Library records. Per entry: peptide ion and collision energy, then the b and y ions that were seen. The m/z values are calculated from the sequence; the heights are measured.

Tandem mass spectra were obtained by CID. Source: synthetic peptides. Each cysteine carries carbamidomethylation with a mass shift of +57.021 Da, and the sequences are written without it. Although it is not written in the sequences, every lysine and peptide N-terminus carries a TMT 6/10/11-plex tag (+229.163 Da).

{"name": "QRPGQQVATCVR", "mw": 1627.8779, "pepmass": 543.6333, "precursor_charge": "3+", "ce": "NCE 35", "data": [[175.119, 0.163, "y1"], [257.669, 0.076, "b2^2"], [274.187, 0.022, "y2"], [334.706, 0.065, "b4^2"], [358.229, 0.065, "b1"], [398.735, 0.065, "b5^2"], [417.219, 0.043, "y7^2"], [434.218, 0.065, "y3"], [462.764, 0.326, "b6^2"], [481.248, 0.033, "y8^2"], [509.759, 0.033, "y9^2"], [512.298, 0.283, "b7^2"], [514.330, 0.076, "b2"], [535.266, 1.000, "y4"], [547.817, 0.087, "b8^2"], [558.285, 0.033, "y10^2"], [598.341, 0.207, "b9^2"], [606.303, 0.402, "y5"], [611.383, 0.022, "b3"], [636.336, 0.098, "y11^2"], [668.404, 0.043, "b4"], [678.356, 0.815, "b10^2"], [705.371, 0.261, "y6"], [727.890, 0.326, "b11^2"], [796.463, 0.011, "b5"], [833.430, 0.109, "y7"], [924.521, 0.011, "b6"], [1094.627, 0.011, "b8"], [1115.563, 0.054, "y10"]]}

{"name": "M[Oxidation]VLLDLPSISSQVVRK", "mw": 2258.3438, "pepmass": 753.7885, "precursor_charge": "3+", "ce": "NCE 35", "data": [[376.276, 0.120, "y1"], [377.206, 0.060, "b1"], [429.790, 0.030, "y5^2"], [473.306, 0.020, "y6^2"], [476.274, 0.030, "b2"], [516.822, 0.020, "y7^2"], [532.377, 0.020, "y2"], [573.364, 0.030, "y8^2"], [589.358, 0.040, "b3"], [616.880, 0.020, "y9^2"], [631.445, 0.040, "y3"], [665.406, 0.150, "y10^2"], [702.442, 0.060, "b4"], [721.948, 1.000, "y11^2"], [730.514, 0.030, "y4"], [779.462, 0.120, "y12^2"], [817.469, 0.170, "b5"], [836.004, 0.100, "y13^2"], [858.572, 0.020, "y5"], [892.546, 0.190, "y14^2"], [930.553, 0.070, "b6"], [942.080, 0.160, "y15^2"], [942.545, 0.170, "b15^2"], [945.604, 0.030, "y6"], [1032.636, 0.030, "y7"], [1329.805, 0.040, "y10"]]}

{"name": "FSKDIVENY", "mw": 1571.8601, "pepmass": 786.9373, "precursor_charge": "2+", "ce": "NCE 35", "data": [[377.239, 0.040, "b1"], [464.271, 0.020, "b2"], [468.781, 1.000, "b4^2"], [524.235, 0.040, "y4"], [525.323, 0.270, "b5^2"], [574.858, 0.350, "b6^2"], [637.319, 0.020, "y5"], [639.379, 0.670, "b7^2"], [696.400, 0.720, "b8^2"], [821.529, 0.010, "b3"], [936.555, 0.130, "b4"], [1049.640, 0.050, "b5"], [1109.604, 0.020, "y7"], [1148.708, 0.090, "b6"], [1196.636, 0.070, "y8"], [1277.751, 0.050, "b7"]]}

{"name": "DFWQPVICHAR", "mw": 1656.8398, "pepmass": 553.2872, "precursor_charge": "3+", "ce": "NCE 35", "data": [[246.156, 0.030, "y2"], [272.126, 0.030, "y4^2"], [328.668, 0.060, "y5^2"], [345.197, 0.070, "b1"], [378.203, 0.010, "y6^2"], [383.215, 0.080, "y3"], [426.729, 0.970, "y7^2"], [490.758, 0.020, "y8^2"], [492.266, 0.320, "b2"], [543.246, 0.210, "y4"], [656.330, 0.630, "y5"], [657.332, 0.200, "y10^2"], [678.345, 0.420, "b3"], [706.853, 0.020, "b9^2"], [742.371, 0.050, "b10^2"], [755.398, 0.110, "y6"], [806.403, 0.740, "b4"], [852.451, 1.000, "y7"], [1002.525, 0.050, "b6"]]}

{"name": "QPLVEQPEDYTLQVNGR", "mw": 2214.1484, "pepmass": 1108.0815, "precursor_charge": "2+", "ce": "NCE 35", "data": [[346.183, 0.020, "y3"], [358.229, 0.360, "b1"], [445.252, 0.040, "y4"], [455.282, 0.050, "b2"], [568.366, 0.230, "b3"], [573.310, 0.070, "y5"], [667.434, 0.280, "b4"], [686.394, 0.060, "y6"], [787.442, 0.080, "y7"], [796.477, 0.400, "b5"], [880.944, 0.020, "y15^2"], [924.535, 0.540, "b6"], [929.471, 0.250, "y16^2"], [950.505, 1.000, "y8"], [1021.588, 0.020, "b7"], [1065.532, 0.170, "y9"], [1150.631, 0.090, "b8"], [1194.575, 0.030, "y10"], [1265.657, 0.630, "b9"], [1291.628, 0.990, "y11"], [1419.686, 0.300, "y12"], [1428.721, 0.070, "b10"], [1529.769, 0.040, "b11"], [1548.729, 0.450, "y13"], [1642.853, 0.050, "b12"], [1647.797, 0.150, "y14"], [1760.881, 0.030, "y15"], [1770.911, 0.060, "b13"], [1857.934, 0.980, "y16"], [1869.980, 0.050, "b14"], [1984.022, 0.010, "b15"]]}

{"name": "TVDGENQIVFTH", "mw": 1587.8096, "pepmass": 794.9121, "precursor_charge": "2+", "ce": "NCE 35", "data": [[257.124, 0.182, "y2"], [331.218, 0.091, "b1"], [372.706, 0.030, "y6^2"], [404.193, 0.333, "y3"], [430.286, 0.242, "b2"], [494.248, 0.030, "y8^2"], [503.261, 0.212, "y4"], [545.313, 0.788, "b3"], [580.273, 0.121, "y10^2"], [602.335, 0.091, "b4"], [616.345, 0.242, "y5"], [629.807, 0.061, "y11^2"], [731.377, 0.485, "b5"], [744.404, 0.242, "y6"], [845.420, 0.121, "b6"], [858.447, 0.151, "y7"], [973.479, 0.455, "b7"], [1044.511, 0.364, "y9"], [1086.563, 0.788, "b8"], [1159.538, 0.030, "y10"], [1185.631, 1.000, "b9"], [1258.606, 0.030, "y11"], [1332.700, 0.515, "b10"], [1433.747, 0.455, "b11"]]}

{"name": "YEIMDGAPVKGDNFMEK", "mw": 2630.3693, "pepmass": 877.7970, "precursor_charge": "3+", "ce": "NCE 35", "data": [[376.276, 0.180, "y1"], [393.234, 0.120, "b1"], [505.318, 0.060, "y2"], [506.752, 0.030, "y6^2"], [522.276, 0.380, "b2"], [535.263, 0.070, "y7^2"], [635.360, 0.270, "b3"], [636.359, 0.180, "y3"], [713.892, 0.210, "y8^2"], [763.426, 0.040, "y9^2"], [766.401, 0.160, "b4"], [781.936, 0.140, "b10^2"], [783.427, 0.140, "y4"], [810.447, 0.070, "b11^2"], [811.952, 1.000, "y10^2"], [847.471, 0.150, "y11^2"], [867.960, 0.170, "b12^2"], [881.428, 0.420, "b5"], [897.470, 0.450, "y5"], [924.982, 0.150, "b13^2"], [933.495, 0.140, "y13^2"], [938.449, 0.140, "b6"], [998.516, 0.240, "b14^2"], [1009.486, 0.290, "b7"], [1012.497, 0.060, "y6"], [1055.557, 0.190, "y15^2"], [1064.036, 0.040, "b15^2"], [1069.519, 0.330, "y7"], [1106.539, 0.020, "b8"], [1120.079, 0.160, "y16^2"], [1128.558, 0.150, "b16^2"], [1205.607, 0.070, "b9"], [1426.776, 0.030, "y8"], [1525.845, 0.040, "y9"], [1562.865, 0.010, "b10"], [1622.898, 0.030, "y10"]]}

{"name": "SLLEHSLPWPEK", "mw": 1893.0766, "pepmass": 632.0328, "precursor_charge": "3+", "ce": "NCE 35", "data": [[301.689, 0.060, "y3^2"], [376.276, 0.080, "y1"], [394.729, 0.020, "y4^2"], [405.240, 0.140, "b5^2"], [430.286, 0.130, "b2"], [443.255, 0.380, "y5^2"], [448.756, 0.480, "b6^2"], [499.797, 0.060, "y6^2"], [505.318, 0.320, "y2"], [543.370, 0.030, "b3"], [553.824, 0.110, "b8^2"], [602.371, 1.000, "y3"], [611.843, 0.100, "y8^2"], [646.864, 0.180, "b9^2"], [672.413, 0.090, "b4"], [676.364, 0.020, "y9^2"], [695.390, 0.020, "b10^2"], [759.911, 0.020, "b11^2"], [788.450, 0.090, "y4"], [789.448, 0.050, "y11^2"], [809.472, 0.060, "b5"], [885.503, 0.690, "y5"], [896.504, 0.060, "b6"], [998.587, 0.030, "y6"], [1009.588, 0.350, "b7"], [1085.619, 0.010, "y7"], [1106.641, 0.050, "b8"]]}

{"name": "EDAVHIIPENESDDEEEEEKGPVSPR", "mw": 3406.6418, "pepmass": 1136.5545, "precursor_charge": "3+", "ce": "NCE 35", "data": [[359.213, 0.050, "b1"], [391.206, 0.040, "b5^2"], [447.748, 0.030, "b6^2"], [474.240, 0.240, "b2"], [485.306, 0.080, "y7^2"], [504.290, 0.010, "b7^2"], [545.277, 0.180, "b3"], [549.827, 0.050, "y8^2"], [555.325, 0.040, "y5"], [612.346, 0.080, "y6"], [614.348, 0.060, "y9^2"], [617.337, 0.030, "b9^2"], [644.345, 0.310, "b4"], [678.870, 0.070, "y10^2"], [738.880, 0.020, "b11^2"], [743.391, 0.080, "y11^2"], [781.404, 0.390, "b5"], [782.396, 0.170, "b12^2"], [807.912, 0.360, "y12^2"], [839.910, 0.020, "b13^2"], [865.426, 0.390, "y13^2"], [894.488, 0.420, "b6"], [897.423, 0.020, "b14^2"], [922.939, 0.030, "y14^2"], [961.944, 0.010, "b15^2"], [966.455, 0.140, "y15^2"], [969.604, 0.070, "y7"], [1007.572, 0.470, "b7"], [1026.466, 0.010, "b16^2"], [1030.977, 0.030, "y16^2"], [1087.998, 0.190, "y17^2"], [1090.987, 0.030, "b17^2"], [1098.647, 0.070, "y8"], [1104.625, 0.210, "b8"], [1152.519, 0.030, "y18^2"], [1201.046, 1.000, "y19^2"], [1220.030, 0.010, "b19^2"], [1227.689, 0.050, "y9"], [1233.668, 0.030, "b9"], [1257.588, 0.460, "y20^2"], [1314.130, 0.190, "y21^2"], [1347.711, 0.010, "b10"], [1356.732, 0.040, "y10"], [1382.659, 0.290, "y22^2"], [1398.659, 0.070, "b20^2"], [1427.169, 0.020, "b21^2"], [1432.193, 0.070, "y23^2"], [1467.712, 0.190, "y24^2"], [1476.753, 0.020, "b11"], [1485.775, 0.040, "y11"], [1525.230, 0.030, "y25^2"], [1614.817, 0.060, "y12"], [1617.272, 0.050, "b25^2"], [1678.812, 0.060, "b13"], [1729.844, 0.050, "y13"], [1793.839, 0.060, "b14"], [1931.903, 0.020, "y15"]]}

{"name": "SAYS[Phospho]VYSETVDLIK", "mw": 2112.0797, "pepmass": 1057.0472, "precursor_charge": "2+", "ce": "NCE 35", "data": [[317.202, 0.050, "b1"], [376.276, 0.770, "y1"], [388.239, 0.120, "b2"], [489.360, 0.280, "y2"], [523.818, 0.050, "y7^2"], [551.303, 0.240, "b3"], [567.334, 0.030, "y8^2"], [602.444, 1.000, "y3"], [717.471, 0.400, "y4"], [718.301, 0.150, "b4"], [781.899, 0.010, "y11^2"], [816.539, 0.230, "y5"], [817.369, 0.120, "b5"], [863.431, 0.100, "y12^2"], [898.950, 0.050, "y13^2"], [917.587, 0.500, "y6"], [980.433, 0.440, "b6"], [1046.630, 0.060, "y7"], [1067.465, 0.020, "b7"], [1133.661, 0.490, "y8"], [1196.507, 0.100, "b8"], [1296.725, 0.690, "y9"], [1297.555, 0.340, "b9"], [1395.793, 0.470, "y10"], [1396.624, 0.230, "b10"], [1511.650, 0.340, "b11"], [1562.792, 0.080, "y11"], [1624.734, 0.060, "b12"], [1725.855, 0.030, "y12"], [1737.819, 0.200, "b13"]]}

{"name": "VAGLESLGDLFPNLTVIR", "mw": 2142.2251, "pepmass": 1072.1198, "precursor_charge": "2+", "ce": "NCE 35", "data": [[329.239, 0.170, "b1"], [387.271, 0.030, "y3"], [400.276, 0.220, "b2"], [457.297, 0.280, "b3"], [488.319, 0.050, "y4"], [570.381, 0.320, "b4"], [601.403, 0.040, "y5"], [699.424, 0.770, "b5"], [715.446, 0.040, "y6"], [786.456, 0.460, "b6"], [787.433, 0.100, "y14^2"], [812.499, 1.000, "y7"], [872.486, 0.020, "y16^2"], [899.540, 0.340, "b7"], [956.561, 0.250, "b8"], [959.567, 0.390, "y8"], [1184.672, 0.460, "b10"], [1187.678, 0.170, "y10"], [1244.700, 0.660, "y11"], [1331.741, 0.830, "b11"], [1357.784, 0.230, "y12"], [1428.794, 0.010, "b12"], [1444.816, 0.620, "y13"], [1542.837, 0.050, "b13"], [1573.858, 0.330, "y14"], [1655.921, 0.060, "b14"], [1686.943, 0.080, "y15"], [1743.964, 0.260, "y16"], [1756.968, 0.030, "b15"], [1815.001, 0.420, "y17"], [1856.037, 0.030, "b16"], [1969.121, 0.070, "b17"]]}

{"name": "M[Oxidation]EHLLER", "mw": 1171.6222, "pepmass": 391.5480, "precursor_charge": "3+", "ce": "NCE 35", "data": [[175.119, 0.182, "y1"], [265.668, 0.091, "y4^2"], [304.162, 0.182, "y2"], [322.157, 0.682, "b3^2"], [334.198, 0.136, "y5^2"], [377.206, 0.091, "b1"], [378.699, 0.273, "b4^2"], [417.246, 1.000, "y3"], [435.241, 0.091, "b5^2"], [499.763, 0.182, "b6^2"], [506.248, 0.136, "b2"], [530.330, 0.773, "y4"], [643.307, 0.182, "b3"]]}